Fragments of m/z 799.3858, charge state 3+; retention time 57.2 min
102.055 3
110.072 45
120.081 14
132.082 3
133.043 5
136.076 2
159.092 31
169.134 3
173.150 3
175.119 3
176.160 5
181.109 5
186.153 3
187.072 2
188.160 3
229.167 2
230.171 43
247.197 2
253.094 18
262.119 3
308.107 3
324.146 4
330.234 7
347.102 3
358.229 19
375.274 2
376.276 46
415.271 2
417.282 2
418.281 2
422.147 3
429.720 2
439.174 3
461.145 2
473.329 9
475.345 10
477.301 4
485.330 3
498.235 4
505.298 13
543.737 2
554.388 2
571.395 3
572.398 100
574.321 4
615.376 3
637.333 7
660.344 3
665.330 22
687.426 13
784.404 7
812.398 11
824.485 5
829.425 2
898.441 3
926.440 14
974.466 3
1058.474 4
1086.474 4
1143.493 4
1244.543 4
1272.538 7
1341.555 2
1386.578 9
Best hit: [+229.1629]-QFC[+57.0215]FNC[+57.0215]GENWHDPVK[+229.1629]
Probability: 99%
PTMs: a TMT 6/10/11-plex tag on the N-terminus, carbamidomethylation on C3, carbamidomethylation on C6 and a TMT 6/10/11-plex tag on K15; Calculated monoisotopic mass: 2395.1244 Da; Explained intensity: 85%; Bond coverage: 14 of 14; Source protein: E3 ubiquitin-protein ligase ARIH1 (Arih1, Q9Z1K5); Residues: 300-314; Residues whose order the peaks leave open: none
Matched peaks: 572.398: y3, 376.276: y1, 110.072: immonium H, 230.171: intact tag, 159.092: immonium W, 665.330: b3, 358.229: b1, 253.094: internal-HD, 926.440: b5, 120.081: immonium F, 687.426: y4, 505.298: b2, 812.398: b4, 475.345: y2, 1386.578: b9, 330.234: a1, 784.404: a4, 1272.538: b8, 637.333: a3, 133.043: immonium C(cam), 824.485: y5, 1058.474: a6, 477.301: a2, 1086.474: b6, 324.146: internal-WH, 1244.543: a8, 1143.493: b7, 308.107: internal-FC[+57.0215], 347.102: internal-C[+57.0215]GE, 439.174: internal-WHD, 422.147: internal-C[+57.0215]FN, 102.055: immonium E, 262.119: internal-FN, 898.441: a5, 554.388: y3-H2O, 187.072: internal-GE, 461.145: internal-NC[+57.0215]GE

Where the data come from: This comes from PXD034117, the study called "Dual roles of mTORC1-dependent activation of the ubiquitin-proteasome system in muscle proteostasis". The sample originates from Mus musculus. Digestion enzyme: trypsin. Which instrument? Q Exactive HF.